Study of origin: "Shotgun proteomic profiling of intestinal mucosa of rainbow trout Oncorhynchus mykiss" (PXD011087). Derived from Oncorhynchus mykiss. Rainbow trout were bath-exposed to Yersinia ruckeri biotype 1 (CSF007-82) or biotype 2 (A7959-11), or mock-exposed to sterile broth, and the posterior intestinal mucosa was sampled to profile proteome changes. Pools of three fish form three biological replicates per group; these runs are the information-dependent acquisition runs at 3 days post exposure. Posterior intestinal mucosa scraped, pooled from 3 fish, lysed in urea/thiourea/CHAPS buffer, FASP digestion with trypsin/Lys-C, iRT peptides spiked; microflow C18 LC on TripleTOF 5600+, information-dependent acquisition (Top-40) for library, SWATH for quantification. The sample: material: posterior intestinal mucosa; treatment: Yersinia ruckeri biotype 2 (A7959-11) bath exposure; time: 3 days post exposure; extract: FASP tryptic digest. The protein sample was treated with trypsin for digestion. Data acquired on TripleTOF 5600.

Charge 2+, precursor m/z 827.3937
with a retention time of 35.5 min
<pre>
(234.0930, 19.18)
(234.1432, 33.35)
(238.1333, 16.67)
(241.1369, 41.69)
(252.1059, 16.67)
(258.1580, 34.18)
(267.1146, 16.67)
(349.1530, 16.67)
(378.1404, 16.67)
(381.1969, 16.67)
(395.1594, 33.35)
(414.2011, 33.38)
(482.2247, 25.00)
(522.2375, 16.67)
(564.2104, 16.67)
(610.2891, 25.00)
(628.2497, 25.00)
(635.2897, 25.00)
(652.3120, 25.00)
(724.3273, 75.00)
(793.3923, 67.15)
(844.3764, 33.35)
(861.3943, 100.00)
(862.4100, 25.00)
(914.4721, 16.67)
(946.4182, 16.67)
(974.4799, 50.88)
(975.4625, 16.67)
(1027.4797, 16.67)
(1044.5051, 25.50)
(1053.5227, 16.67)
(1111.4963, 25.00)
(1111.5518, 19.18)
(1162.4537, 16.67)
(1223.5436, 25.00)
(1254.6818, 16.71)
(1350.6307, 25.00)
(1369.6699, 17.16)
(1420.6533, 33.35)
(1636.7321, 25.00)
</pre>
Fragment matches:
mz,ion
234.1432,y2+
610.2891,y6+
724.3273,y7+
861.3943,y8+
974.4799,y9+
1111.5518,y10+
793.3923,b6+
1044.5051,b8+
1420.6533,b12+
844.3764,y8-NH3+
1223.5436,y11-NH3+
1350.6307,y12-H2O+
1027.4797,b8-NH3+
258.1580,a2+
Shortlist:
- WVQEHIHNFGGDSK | fairly confident
Modified residues: none; Chemical formula: C74H104N22O22; Share of listed intensity explained: 50%; Measured neutral mass: 1652.773 Da